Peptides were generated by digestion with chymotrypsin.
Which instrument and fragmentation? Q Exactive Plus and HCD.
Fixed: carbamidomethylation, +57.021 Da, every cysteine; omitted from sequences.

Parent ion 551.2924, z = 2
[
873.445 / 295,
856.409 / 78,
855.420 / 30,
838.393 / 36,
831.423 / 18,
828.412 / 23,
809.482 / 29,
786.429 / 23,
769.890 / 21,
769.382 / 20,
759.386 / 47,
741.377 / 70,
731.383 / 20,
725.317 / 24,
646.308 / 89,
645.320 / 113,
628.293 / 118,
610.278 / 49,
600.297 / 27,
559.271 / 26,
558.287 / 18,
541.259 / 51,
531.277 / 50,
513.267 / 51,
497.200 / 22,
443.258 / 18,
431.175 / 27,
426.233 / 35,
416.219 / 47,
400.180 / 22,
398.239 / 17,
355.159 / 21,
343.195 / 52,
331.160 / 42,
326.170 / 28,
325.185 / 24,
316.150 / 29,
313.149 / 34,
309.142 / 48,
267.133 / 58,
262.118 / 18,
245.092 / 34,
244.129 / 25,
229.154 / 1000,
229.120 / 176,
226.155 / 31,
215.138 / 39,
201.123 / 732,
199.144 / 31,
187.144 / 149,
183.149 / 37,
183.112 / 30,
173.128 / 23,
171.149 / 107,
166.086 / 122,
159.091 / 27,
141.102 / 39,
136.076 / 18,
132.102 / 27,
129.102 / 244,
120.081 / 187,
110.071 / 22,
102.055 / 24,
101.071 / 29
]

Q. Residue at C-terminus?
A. L/I = leucine or isoleucine.

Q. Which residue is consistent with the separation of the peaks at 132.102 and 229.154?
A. Gap 97.052: proline (P), residue mass 97.053.

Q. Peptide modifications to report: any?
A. No.

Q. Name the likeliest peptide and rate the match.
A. DLSDKSINPL 0.99

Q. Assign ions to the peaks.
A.
m/z 132.10: y_1
m/z 201.12: a_2
m/z 229.12: b_2
m/z 229.15: y_2
m/z 244.13: int. DK
m/z 313.15: int. SDK-H2O
m/z 316.15: b_3
m/z 325.19: y_3-H2O
m/z 326.17: y_3-NH3
m/z 331.16: int. SDK
m/z 343.20: y_3
m/z 431.18: b_4
m/z 443.26: int. KSIN
m/z 531.28: a_5
m/z 541.26: b_5-H2O
m/z 559.27: b_5
m/z 628.29: b_6-H2O
m/z 646.31: b_6
m/z 741.38: b_7-H2O
m/z 759.39: b_7
m/z 786.43: y_7
m/z 855.42: b_8-H2O
m/z 856.41: b_8-NH3
m/z 873.45: b_8